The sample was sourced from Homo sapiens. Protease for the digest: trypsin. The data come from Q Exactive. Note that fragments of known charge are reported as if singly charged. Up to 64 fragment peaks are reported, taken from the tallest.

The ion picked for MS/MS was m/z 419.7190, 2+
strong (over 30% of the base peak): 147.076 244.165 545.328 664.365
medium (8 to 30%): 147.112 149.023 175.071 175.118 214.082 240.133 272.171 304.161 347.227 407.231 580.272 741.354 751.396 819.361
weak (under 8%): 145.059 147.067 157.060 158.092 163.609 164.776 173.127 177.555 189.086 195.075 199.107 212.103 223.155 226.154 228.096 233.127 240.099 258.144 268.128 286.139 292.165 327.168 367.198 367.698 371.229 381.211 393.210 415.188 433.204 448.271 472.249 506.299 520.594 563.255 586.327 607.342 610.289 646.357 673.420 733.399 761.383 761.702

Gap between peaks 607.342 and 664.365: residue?
Measured gap 57.023 versus residue mass 57.021: a match to glycine (G).

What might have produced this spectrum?
SSGTVYPK
Estimated probability: 0.99

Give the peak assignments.
145.059 = internal SG, 147.076 = a2+, 147.112 = y1+, 157.060 = b2-H2O+, 175.071 = b2+, 214.082 = b3-H2O+, 226.154 = y2-H2O+, 240.133 = internal GTV-H2O, 244.165 = y2+, 258.144 = internal GTV, 367.198 = y7-H2O++, 407.231 = y3+, 506.299 = y4+, 607.342 = y5+, 646.357 = y6-H2O+, 664.365 = y6+, 751.396 = y7+

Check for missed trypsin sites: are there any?
Missed cleavages: none.